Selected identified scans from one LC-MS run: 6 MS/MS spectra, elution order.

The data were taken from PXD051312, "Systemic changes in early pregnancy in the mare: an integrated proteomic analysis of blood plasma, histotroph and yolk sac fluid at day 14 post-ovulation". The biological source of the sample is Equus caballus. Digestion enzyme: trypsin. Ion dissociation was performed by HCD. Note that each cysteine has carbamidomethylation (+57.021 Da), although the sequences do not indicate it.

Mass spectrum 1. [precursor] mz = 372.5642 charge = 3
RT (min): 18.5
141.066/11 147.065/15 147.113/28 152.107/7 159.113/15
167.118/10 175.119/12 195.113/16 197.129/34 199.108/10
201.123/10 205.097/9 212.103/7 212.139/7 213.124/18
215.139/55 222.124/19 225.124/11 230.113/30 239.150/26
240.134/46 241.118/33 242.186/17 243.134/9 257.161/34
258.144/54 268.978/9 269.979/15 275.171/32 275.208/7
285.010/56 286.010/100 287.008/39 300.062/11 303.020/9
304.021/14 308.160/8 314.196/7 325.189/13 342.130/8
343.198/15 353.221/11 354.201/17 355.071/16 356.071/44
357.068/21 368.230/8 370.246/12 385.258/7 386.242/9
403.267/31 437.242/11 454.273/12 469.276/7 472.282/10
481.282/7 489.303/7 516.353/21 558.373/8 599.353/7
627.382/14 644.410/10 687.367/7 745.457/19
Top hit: KELTQIKQK [very high]
Explained intensity: 34% | Bond coverage: 7 of 8 | Protein: Heteroous nuclear ribonucleoprotein C (HNRNPC, F6SNV2) | Order taken from the database: K1-E2
Identified fragments:
141.066/11(unassigned) 147.065/15(unassigned) 147.113/28(y1) 152.107/7(unassigned) 159.113/15(unassigned)
167.118/10(unassigned) 175.119/12(unassigned) 195.113/16(unassigned) 197.129/34(unassigned) 199.108/10(unassigned)
201.123/10(unassigned) 205.097/9(unassigned) 212.103/7(unassigned) 212.139/7(unassigned) 213.124/18(unassigned)
215.139/55(unassigned) 222.124/19(unassigned) 225.124/11(unassigned) 230.113/30(unassigned) 239.150/26(unassigned)
240.134/46(b2-H2O) 241.118/33(b2-NH3) 242.186/17(unassigned) 243.134/9(unassigned) 257.161/34(y2-H2O)
258.144/54(b2) 268.978/9(unassigned) 269.979/15(unassigned) 275.171/32(y2) 275.208/7(unassigned)
285.010/56(unassigned) 286.010/100(unassigned) 287.008/39(unassigned) 300.062/11(unassigned) 303.020/9(unassigned)
304.021/14(unassigned) 308.160/8(unassigned) 314.196/7(y5-NH3++) 325.189/13(internal LTQ-H2O) 342.130/8(unassigned)
343.198/15(internal LTQ) 353.221/11(b3-H2O) 354.201/17(b3-NH3) 355.071/16(unassigned) 356.071/44(unassigned)
357.068/21(unassigned) 368.230/8(unassigned) 370.246/12(internal QIK) 385.258/7(y3-H2O) 386.242/9(y3-NH3)
403.267/31(y3) 437.242/11(unassigned) 454.273/12(unassigned) 469.276/7(unassigned) 472.282/10(unassigned)
481.282/7(unassigned) 489.303/7(unassigned) 516.353/21(y4) 558.373/8(unassigned) 599.353/7(unassigned)
627.382/14(y5-NH3) 644.410/10(y5) 687.367/7(unassigned) 745.457/19(y6)

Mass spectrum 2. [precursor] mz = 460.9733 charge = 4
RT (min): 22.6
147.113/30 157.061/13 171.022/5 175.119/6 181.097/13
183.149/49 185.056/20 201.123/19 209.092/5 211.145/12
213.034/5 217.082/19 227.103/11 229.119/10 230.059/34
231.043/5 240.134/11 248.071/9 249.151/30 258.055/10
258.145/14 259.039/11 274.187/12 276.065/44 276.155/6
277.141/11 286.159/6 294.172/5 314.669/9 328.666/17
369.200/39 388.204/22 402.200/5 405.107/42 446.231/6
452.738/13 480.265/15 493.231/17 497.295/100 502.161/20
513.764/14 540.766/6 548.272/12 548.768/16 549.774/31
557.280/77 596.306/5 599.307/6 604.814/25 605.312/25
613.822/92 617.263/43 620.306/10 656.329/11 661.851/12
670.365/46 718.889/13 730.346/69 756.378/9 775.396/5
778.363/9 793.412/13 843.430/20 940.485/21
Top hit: CDEPILSNRSGDHRGK [very high]
Explained intensity: 56% | Bond coverage: 9 of 15 | Order taken from the database: C1-D2, N8-R9, S10-D12, H13-G15
Identified fragments:
147.113/30(y1) 157.061/13(unassigned) 171.022/5(unassigned) 175.119/6(unassigned) 181.097/13(unassigned)
183.149/49(internal PI-CO) 185.056/20(unassigned) 201.123/19(internal LS) 209.092/5(internal EP-H2O) 211.145/12(internal PI)
213.034/5(unassigned) 217.082/19(unassigned) 227.103/11(internal EP) 229.119/10(unassigned) 230.059/34(unassigned)
231.043/5(unassigned) 240.134/11(unassigned) 248.071/9(a2) 249.151/30(y4++) 258.055/10(b2-H2O)
258.145/14(unassigned) 259.039/11(unassigned) 274.187/12(unassigned) 276.065/44(b2) 276.155/6(unassigned)
277.141/11(unassigned) 286.159/6(unassigned) 294.172/5(unassigned) 314.669/9(unassigned) 328.666/17(unassigned)
369.200/39(unassigned) 388.204/22(unassigned) 402.200/5(unassigned) 405.107/42(b3) 446.231/6(unassigned)
452.738/13(unassigned) 480.265/15(y4-NH3) 493.231/17(unassigned) 497.295/100(y4) 502.161/20(b4)
513.764/14(y9++) 540.766/6(unassigned) 548.272/12(y10-H2O++) 548.768/16(y10-NH3++) 549.774/31(unassigned)
557.280/77(y10++) 596.306/5(unassigned) 599.307/6(unassigned) 604.814/25(y11-H2O++) 605.312/25(y11-NH3++)
613.822/92(y11++) 617.263/43(unassigned) 620.306/10(unassigned) 656.329/11(unassigned) 661.851/12(y12-NH3++)
670.365/46(y12++) 718.889/13(y13++) 730.346/69(unassigned) 756.378/9(y7) 775.396/5(unassigned)
778.363/9(unassigned) 793.412/13(unassigned) 843.430/20(unassigned) 940.485/21(unassigned)

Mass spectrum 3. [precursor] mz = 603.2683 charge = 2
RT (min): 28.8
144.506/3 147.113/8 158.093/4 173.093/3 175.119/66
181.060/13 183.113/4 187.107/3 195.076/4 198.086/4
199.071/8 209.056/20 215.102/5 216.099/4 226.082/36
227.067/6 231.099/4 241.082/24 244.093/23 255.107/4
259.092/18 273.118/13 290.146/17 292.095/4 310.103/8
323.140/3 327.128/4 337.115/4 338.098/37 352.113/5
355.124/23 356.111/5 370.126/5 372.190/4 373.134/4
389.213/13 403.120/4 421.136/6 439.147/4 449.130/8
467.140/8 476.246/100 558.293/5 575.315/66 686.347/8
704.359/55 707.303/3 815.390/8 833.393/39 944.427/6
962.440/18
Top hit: ENEEEVSVDR [very high]
Explained intensity: 76% | Bond coverage: 8 of 9 | Order taken from the database: E1-N2
Identified fragments:
144.506/3(unassigned) 147.113/8(unassigned) 158.093/4(y1-NH3) 173.093/3(unassigned) 175.119/66(y1)
181.060/13(unassigned) 183.113/4(unassigned) 187.107/3(internal VS) 195.076/4(unassigned) 198.086/4(unassigned)
199.071/8(unassigned) 209.056/20(unassigned) 215.102/5(internal VD) 216.099/4(a2) 226.082/36(b2-H2O)
227.067/6(b2-NH3) 231.099/4(internal EE-CO) 241.082/24(internal EE-H2O) 244.093/23(b2) 255.107/4(unassigned)
259.092/18(internal EE) 273.118/13(y2-NH3) 290.146/17(y2) 292.095/4(unassigned) 310.103/8(unassigned)
323.140/3(unassigned) 327.128/4(unassigned) 337.115/4(unassigned) 338.098/37(unassigned) 352.113/5(unassigned)
355.124/23(b3-H2O) 356.111/5(b3-NH3) 370.126/5(unassigned) 372.190/4(y3-NH3) 373.134/4(b3)
389.213/13(y3) 403.120/4(unassigned) 421.136/6(unassigned) 439.147/4(unassigned) 449.130/8(unassigned)
467.140/8(unassigned) 476.246/100(y4) 558.293/5(y5-NH3) 575.315/66(y5) 686.347/8(y6-H2O)
704.359/55(y6) 707.303/3(unassigned) 815.390/8(y7-H2O) 833.393/39(y7) 944.427/6(y8-H2O)
962.440/18(y8)

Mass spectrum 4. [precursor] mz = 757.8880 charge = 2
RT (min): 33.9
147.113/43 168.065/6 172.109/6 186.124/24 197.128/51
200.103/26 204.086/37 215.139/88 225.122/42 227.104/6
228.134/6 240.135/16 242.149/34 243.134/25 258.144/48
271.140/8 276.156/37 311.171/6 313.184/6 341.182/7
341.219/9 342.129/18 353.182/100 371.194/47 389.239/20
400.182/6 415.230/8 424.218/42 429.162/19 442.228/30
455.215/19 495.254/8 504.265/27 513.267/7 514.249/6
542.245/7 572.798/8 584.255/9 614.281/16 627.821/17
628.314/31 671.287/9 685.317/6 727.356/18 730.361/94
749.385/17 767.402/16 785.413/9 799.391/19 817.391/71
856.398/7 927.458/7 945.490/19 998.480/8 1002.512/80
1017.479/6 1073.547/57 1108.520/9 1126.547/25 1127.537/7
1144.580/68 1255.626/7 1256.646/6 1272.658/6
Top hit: ELQAAGKSPEDIEK [very high]
Explained intensity: 84% | Bond coverage: 11 of 13 | Order taken from the database: E1-L2, P9-E10
Identified fragments:
147.113/43(y1) 168.065/6(unassigned) 172.109/6(internal QA-CO) 186.124/24(internal GK) 197.128/51(unassigned)
200.103/26(internal QA) 204.086/37(unassigned) 215.139/88(a2) 225.122/42(b2-H2O) 227.104/6(internal PE)
228.134/6(unassigned) 240.135/16(unassigned) 242.149/34(internal LQ) 243.134/25(b2) 258.144/48(y2-H2O)
271.140/8(internal QAA) 276.156/37(y2) 311.171/6(unassigned) 313.184/6(internal LQA) 341.182/7(b7-NH3++)
341.219/9(unassigned) 342.129/18(internal PED) 353.182/100(b3-H2O) 371.194/47(b3) 389.239/20(y3)
400.182/6(unassigned) 415.230/8(unassigned) 424.218/42(b4-H2O) 429.162/19(internal SPED) 442.228/30(b4)
455.215/19(internal PEDI) 495.254/8(b5-H2O) 504.265/27(y4) 513.267/7(b5) 514.249/6(unassigned)
542.245/7(unassigned) 572.798/8(y11++) 584.255/9(internal PEDIE) 614.281/16(unassigned) 627.821/17(y12-H2O++)
628.314/31(y12-NH3++) 671.287/9(unassigned) 685.317/6(unassigned) 727.356/18(unassigned) 730.361/94(y6)
749.385/17(parent-NH3++) 767.402/16(b8-H2O) 785.413/9(b8) 799.391/19(y7-H2O) 817.391/71(y7)
856.398/7(unassigned) 927.458/7(unassigned) 945.490/19(y8) 998.480/8(unassigned) 1002.512/80(y9)
1017.479/6(unassigned) 1073.547/57(y10) 1108.520/9(b11-H2O) 1126.547/25(b11) 1127.537/7(unassigned)
1144.580/68(y11) 1255.626/7(y12-NH3) 1256.646/6(unassigned) 1272.658/6(y12)

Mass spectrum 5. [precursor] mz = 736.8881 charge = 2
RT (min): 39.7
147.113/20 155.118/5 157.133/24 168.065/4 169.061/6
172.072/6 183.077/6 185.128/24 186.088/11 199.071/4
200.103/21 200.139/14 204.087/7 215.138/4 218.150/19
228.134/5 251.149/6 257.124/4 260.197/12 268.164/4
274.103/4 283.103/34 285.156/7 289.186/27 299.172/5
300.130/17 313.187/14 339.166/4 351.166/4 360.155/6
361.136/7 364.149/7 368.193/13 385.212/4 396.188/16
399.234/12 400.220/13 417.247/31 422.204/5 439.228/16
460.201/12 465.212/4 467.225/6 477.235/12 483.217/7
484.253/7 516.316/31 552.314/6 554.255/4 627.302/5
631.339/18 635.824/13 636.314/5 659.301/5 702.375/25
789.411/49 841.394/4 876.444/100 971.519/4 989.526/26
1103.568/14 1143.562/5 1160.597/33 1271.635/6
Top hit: IAQGNLSSADVQAAK [very high]
Explained intensity: 74% | Bond coverage: 13 of 14 | Order taken from the database: I1-A2
Identified fragments:
147.113/20(y1) 155.118/5(unassigned) 157.133/24(a2) 168.065/4(unassigned) 169.061/6(unassigned)
172.072/6(internal GN) 183.077/6(unassigned) 185.128/24(b2) 186.088/11(internal QG) 199.071/4(unassigned)
200.103/21(internal AQ) 200.139/14(y2-H2O) 204.087/7(unassigned) 215.138/4(unassigned) 218.150/19(y2)
228.134/5(internal NL) 251.149/6(unassigned) 257.124/4(internal AQG) 260.197/12(unassigned) 268.164/4(unassigned)
274.103/4(internal SAD) 283.103/34(unassigned) 285.156/7(internal GNL) 289.186/27(y3) 299.172/5(internal VQA)
300.130/17(internal QGN) 313.187/14(b3) 339.166/4(unassigned) 351.166/4(unassigned) 360.155/6(unassigned)
361.136/7(internal SSAD) 364.149/7(unassigned) 368.193/13(unassigned) 385.212/4(unassigned) 396.188/16(unassigned)
399.234/12(y4-H2O) 400.220/13(y4-NH3) 417.247/31(y4) 422.204/5(unassigned) 439.228/16(unassigned)
460.201/12(unassigned) 465.212/4(unassigned) 467.225/6(b5-NH3) 477.235/12(unassigned) 483.217/7(unassigned)
484.253/7(b5) 516.316/31(y5) 552.314/6(unassigned) 554.255/4(unassigned) 627.302/5(unassigned)
631.339/18(y6) 635.824/13(y13-H2O++) 636.314/5(y13-NH3++) 659.301/5(unassigned) 702.375/25(y7)
789.411/49(y8) 841.394/4(unassigned) 876.444/100(y9) 971.519/4(y10-H2O) 989.526/26(y10)
1103.568/14(y11) 1143.562/5(y12-NH3) 1160.597/33(y12) 1271.635/6(y13-NH3)

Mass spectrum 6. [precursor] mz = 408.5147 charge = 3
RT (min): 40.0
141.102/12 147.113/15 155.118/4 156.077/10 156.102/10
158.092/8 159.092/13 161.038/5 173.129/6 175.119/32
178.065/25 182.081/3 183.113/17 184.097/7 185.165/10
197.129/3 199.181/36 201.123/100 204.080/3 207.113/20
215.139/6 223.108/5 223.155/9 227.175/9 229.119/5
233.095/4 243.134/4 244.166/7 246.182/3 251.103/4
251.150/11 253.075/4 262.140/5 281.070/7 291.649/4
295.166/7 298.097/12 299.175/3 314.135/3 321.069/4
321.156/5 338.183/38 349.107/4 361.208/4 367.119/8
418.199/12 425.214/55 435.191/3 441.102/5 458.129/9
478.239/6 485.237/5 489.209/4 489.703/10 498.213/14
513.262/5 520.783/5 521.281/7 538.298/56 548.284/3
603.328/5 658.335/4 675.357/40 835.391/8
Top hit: DLCCHLSYR [very high]
Explained intensity: 58% | Bond coverage: 7 of 8 | Protein: Vanin 2 (VNN1, A0A5F5Q314) | Order taken from the database: D1-L2
Identified fragments:
141.102/12(unassigned) 147.113/15(unassigned) 155.118/4(unassigned) 156.077/10(unassigned) 156.102/10(unassigned)
158.092/8(y1-NH3) 159.092/13(unassigned) 161.038/5(unassigned) 173.129/6(unassigned) 175.119/32(y1)
178.065/25(unassigned) 182.081/3(unassigned) 183.113/17(unassigned) 184.097/7(unassigned) 185.165/10(unassigned)
197.129/3(unassigned) 199.181/36(unassigned) 201.123/100(a2) 204.080/3(unassigned) 207.113/20(unassigned)
215.139/6(unassigned) 223.108/5(internal SY-CO) 223.155/9(internal HL-CO) 227.175/9(unassigned) 229.119/5(b2)
233.095/4(unassigned) 243.134/4(unassigned) 244.166/7(unassigned) 246.182/3(unassigned) 251.103/4(internal SY)
251.150/11(internal HL) 253.075/4(unassigned) 262.140/5(unassigned) 281.070/7(unassigned) 291.649/4(unassigned)
295.166/7(unassigned) 298.097/12(internal CH) 299.175/3(unassigned) 314.135/3(unassigned) 321.069/4(internal CC)
321.156/5(y2-NH3) 338.183/38(y2) 349.107/4(unassigned) 361.208/4(unassigned) 367.119/8(unassigned)
418.199/12(y6++) 425.214/55(y3) 435.191/3(unassigned) 441.102/5(unassigned) 458.129/9(internal CCH)
478.239/6(unassigned) 485.237/5(unassigned) 489.209/4(y7-H2O++) 489.703/10(y7-NH3++) 498.213/14(y7++)
513.262/5(unassigned) 520.783/5(unassigned) 521.281/7(unassigned) 538.298/56(y4) 548.284/3(unassigned)
603.328/5(unassigned) 658.335/4(y5-NH3) 675.357/40(y5) 835.391/8(y6)